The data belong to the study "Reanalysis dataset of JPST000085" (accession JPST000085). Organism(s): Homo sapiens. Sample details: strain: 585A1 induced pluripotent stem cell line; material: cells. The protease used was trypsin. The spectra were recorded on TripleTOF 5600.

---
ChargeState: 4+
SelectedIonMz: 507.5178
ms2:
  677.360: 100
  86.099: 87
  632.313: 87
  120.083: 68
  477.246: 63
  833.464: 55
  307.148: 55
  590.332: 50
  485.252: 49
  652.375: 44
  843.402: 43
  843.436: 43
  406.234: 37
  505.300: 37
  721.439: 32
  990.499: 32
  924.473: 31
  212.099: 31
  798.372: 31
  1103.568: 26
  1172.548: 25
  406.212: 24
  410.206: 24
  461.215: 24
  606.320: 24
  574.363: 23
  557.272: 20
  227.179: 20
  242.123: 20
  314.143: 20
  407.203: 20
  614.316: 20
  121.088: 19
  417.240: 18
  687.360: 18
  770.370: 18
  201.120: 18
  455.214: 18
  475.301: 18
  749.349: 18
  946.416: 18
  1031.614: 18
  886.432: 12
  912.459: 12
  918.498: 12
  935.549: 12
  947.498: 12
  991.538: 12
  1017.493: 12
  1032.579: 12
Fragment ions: 406.234 = y(4), 505.300 = y(5) +V, 652.375 = y(6) +F, 924.473 = y(9) +SNA, 485.252 = b(5), 632.313 = b(6) +F, 843.402 = b(8) +PN, 990.499 = b(9) +F, 1103.568 = b(10) +L, 201.120 = y(2)-NH3, 947.498 = y(18)-H2O 2+, 614.316 = b(6)-H2O, 86.099 = immonium L/I, 120.083 = immonium F, 121.088 = immonium F isotope
Suggested sequence: DRVGGFPNFLSNAFVSTAK
Reliability: 0.90
Molecular formula: C92H139N25O27; Theoretical neutral mass: 2026.0272 Da; Error: +7.3 ppm; Share of listed intensity explained: 40%; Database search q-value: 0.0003; Taxon: Homo sapiens; Order not fixed by the main ion series: D1-G5, P7-N8, S11-A13, S16-K19